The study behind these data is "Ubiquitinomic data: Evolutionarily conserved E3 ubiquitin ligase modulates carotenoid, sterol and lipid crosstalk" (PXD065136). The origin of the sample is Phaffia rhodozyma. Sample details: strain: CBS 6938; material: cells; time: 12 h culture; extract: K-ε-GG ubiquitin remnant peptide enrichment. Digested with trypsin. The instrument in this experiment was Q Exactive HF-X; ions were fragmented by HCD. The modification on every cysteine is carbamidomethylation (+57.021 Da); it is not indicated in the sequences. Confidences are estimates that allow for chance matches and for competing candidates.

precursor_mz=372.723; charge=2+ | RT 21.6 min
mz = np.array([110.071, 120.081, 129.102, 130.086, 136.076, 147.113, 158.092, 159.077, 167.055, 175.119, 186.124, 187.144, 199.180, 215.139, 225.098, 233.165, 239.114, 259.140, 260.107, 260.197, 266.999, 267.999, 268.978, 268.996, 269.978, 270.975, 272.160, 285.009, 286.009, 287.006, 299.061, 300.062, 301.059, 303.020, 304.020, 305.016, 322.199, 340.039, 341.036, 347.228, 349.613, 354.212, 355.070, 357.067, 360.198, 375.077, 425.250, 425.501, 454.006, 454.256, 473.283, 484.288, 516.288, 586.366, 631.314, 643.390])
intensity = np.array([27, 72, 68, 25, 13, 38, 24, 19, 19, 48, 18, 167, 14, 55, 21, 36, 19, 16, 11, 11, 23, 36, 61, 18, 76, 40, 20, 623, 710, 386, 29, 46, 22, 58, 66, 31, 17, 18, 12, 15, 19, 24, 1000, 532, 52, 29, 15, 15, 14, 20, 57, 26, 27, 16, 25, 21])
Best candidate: TGLIGQR (90%)
Formula: C31H57N11O10; Calculated monoisotopic mass: 743.4290 Da; Matched intensity: 6%; Bonds covered: 5 of 6; Neutral mass: 743.431 Da
Annotation:
m/z 473.283: y4+
m/z 360.198: y3+
m/z 175.119: y1+
m/z 158.092: y1-NH3+
m/z 643.390: y6+
m/z 272.160: b3+
m/z 159.077: b2+
m/z 322.199: y6++
m/z 586.366: y5+